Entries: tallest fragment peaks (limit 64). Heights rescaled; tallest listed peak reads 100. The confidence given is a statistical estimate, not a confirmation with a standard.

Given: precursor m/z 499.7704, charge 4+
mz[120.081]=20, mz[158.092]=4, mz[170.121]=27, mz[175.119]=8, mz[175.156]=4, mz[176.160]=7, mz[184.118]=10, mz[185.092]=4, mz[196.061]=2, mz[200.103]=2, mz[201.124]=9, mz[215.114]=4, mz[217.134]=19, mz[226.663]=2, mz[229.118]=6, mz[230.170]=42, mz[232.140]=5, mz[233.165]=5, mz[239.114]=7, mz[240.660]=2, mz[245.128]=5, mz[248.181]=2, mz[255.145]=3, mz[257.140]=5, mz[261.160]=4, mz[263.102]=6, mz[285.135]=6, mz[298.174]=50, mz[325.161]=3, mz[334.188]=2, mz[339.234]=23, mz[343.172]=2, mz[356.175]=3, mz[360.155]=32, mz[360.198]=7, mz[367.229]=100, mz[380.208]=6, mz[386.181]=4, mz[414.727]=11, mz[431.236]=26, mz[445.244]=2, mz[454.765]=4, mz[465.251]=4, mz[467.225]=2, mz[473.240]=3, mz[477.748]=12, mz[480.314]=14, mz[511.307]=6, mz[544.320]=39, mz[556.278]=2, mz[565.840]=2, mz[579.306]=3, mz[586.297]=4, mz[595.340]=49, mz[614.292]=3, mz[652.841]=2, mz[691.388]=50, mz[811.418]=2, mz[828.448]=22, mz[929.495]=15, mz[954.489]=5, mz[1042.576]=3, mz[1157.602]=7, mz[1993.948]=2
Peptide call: (tmt)-HIDPFDLTHFLAQGR - very strong, 99%
Molecular formula: C89[13C]4H139N24[15N]O24 | Mass error: -0.2 ppm | Bond coverage: 14 of 14 | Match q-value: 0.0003 | From protein: Macrophage-stimulating protein receptor (MST1R, Q04912) | Location: 1290-1304 | Organism: Homo sapiens | Measured neutral mass: 1995.052 Da
Ions assigned: b(1) at 367.229 | y(6) at 691.388 | b(3)^2 at 298.174 | b(3) at 595.340 | intact tag at 230.170 | y(5) at 544.320 | int DPF at 360.155 | y(4) at 431.236 | a(1) at 339.234 | y(7) at 828.448 | immonium F at 120.081 | int PF-CO at 217.134 | y(8) at 929.495 | b(2) at 480.314 | b(6)^2 at 477.748 | y(7)^2 at 414.727 | b(1)^2 at 184.118 | int ID-CO at 201.124 | y(1) at 175.119 | y(10) at 1157.602 | y(3) at 360.198 | int TH at 239.114 | int FD at 263.102 | int HF at 285.135 | int ID at 229.118 | y(2) at 232.140 | int HF-CO at 257.140 | int PF at 245.128 | int FL-CO at 233.165 | b(6) at 954.489 | y(2)-NH3 at 215.114 | y(1)-NH3 at 158.092 | int FL at 261.160 | int THF at 386.181 | y(8)^2 at 465.251 | y(9) at 1042.576 | int IDPF at 473.240 | y(10)^2 at 579.306 | y(3)-NH3 at 343.172 | int DLTH at 467.225 | y(11)^2 at 652.841 | b(2)^2 at 240.660 | int AQ at 200.103 | y(7)-NH3 at 811.418

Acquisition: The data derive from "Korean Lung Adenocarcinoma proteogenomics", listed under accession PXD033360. Sample origin: Homo sapiens. Conditions of this sample: material: lung tissue; clinical group: never-smoker lung adenocarcinoma without EGFR or ALK alteration; extract: tryptic peptides, high-pH reversed-phase fraction, global proteome; fraction: 15. Digested with trypsin. Fragment spectra were generated by HCD and measured on Q Exactive.